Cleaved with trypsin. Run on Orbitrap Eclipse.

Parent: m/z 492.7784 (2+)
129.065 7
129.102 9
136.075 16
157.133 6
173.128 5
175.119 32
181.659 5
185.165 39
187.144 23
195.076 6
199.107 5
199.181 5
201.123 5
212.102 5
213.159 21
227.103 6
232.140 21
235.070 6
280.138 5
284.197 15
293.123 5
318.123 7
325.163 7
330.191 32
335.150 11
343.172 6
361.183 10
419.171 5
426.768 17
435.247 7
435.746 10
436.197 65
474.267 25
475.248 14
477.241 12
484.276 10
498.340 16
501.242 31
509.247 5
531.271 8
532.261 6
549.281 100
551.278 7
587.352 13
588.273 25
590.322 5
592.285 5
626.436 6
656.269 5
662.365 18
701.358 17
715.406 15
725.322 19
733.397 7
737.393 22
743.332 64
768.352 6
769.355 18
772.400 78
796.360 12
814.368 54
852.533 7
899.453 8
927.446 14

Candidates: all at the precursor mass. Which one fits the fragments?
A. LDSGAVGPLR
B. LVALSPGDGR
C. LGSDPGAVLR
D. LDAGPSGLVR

LVALSPGDGR (B).

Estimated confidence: 99%
Fragment assignments:
175.119 → y1
185.165 → a2
213.159 → b2
232.140 → y2
284.197 → b3
501.242 → y5
588.273 → y6
701.358 → y7
772.400 → y8
Likely interfering peptide: EGRPSTDAILTC(cam)R [z=3] - y2 335.150, b3 343.172, y3 436.197, y4 549.281, y5 662.365, y6 733.397, b7 743.332, b8 814.368, b9 927.446